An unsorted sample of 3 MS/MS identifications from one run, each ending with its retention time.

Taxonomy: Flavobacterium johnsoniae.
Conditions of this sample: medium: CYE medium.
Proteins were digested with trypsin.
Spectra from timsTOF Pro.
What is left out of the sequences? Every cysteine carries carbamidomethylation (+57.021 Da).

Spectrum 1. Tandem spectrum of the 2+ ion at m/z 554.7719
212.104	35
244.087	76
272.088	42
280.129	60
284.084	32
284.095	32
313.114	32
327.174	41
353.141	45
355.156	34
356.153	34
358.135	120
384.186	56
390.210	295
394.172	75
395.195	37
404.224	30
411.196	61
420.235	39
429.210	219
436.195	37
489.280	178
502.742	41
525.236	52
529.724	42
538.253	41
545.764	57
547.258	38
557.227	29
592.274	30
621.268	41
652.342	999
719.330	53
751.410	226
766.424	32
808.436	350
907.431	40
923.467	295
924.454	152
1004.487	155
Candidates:
- NAN[+0.9840]GVYVGSAR (probable)
Assignments:
- b3-17, 284.084
- b4, 358.135
- y4, 390.210
- y5, 489.280
- p-18^2+, 545.764
- y6, 652.342
- b7, 719.330
- y7, 751.410
- y8, 808.436
- y9, 923.467
Retention time: 17.7 min

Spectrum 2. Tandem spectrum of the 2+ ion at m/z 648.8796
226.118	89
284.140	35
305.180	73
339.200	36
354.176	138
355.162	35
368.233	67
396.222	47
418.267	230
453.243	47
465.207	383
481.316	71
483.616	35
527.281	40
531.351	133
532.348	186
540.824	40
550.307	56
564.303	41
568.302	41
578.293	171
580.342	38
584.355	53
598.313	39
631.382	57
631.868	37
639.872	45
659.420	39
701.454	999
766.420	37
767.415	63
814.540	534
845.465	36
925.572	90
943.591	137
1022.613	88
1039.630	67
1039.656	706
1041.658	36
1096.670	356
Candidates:
- EAGPQLGILLSAK (probable)
- EAGPQIGILLSAK (unlikely)
Assignments, assuming the first:
- internal PQ, 226.118
- y3, 305.180
- internal PQL, 339.200
- internal AGPQ, 354.176
- b4, 355.162
- internal GPQL, 396.222
- y4, 418.267
- b5-18, 465.207
- y5, 531.351
- b6-18, 578.293
- y12^2+, 584.355
- p-18^2+, 639.872
- y7, 701.454
- b8, 766.420
- y8, 814.540
- y9-17, 925.572
- y10-17, 1022.613
- y10, 1039.656
- y11, 1096.670
Retention time: 73.2 min

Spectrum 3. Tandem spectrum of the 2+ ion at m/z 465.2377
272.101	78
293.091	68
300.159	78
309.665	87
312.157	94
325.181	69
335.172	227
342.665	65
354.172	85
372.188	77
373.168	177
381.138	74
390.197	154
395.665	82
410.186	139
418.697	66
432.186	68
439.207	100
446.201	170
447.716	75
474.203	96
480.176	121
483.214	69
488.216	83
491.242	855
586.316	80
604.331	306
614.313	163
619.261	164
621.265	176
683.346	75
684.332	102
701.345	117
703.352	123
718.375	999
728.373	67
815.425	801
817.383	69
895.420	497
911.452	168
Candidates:
- NPNLTNEK (confident)
Assignments:
- y3-18, 372.188
- y3-17, 373.168
- y3, 390.197
- y4, 491.242
- y5-18, 586.316
- y5, 604.331
- y6-17, 701.345
- y6, 718.375
- y7, 815.425
Retention time: 18.0 min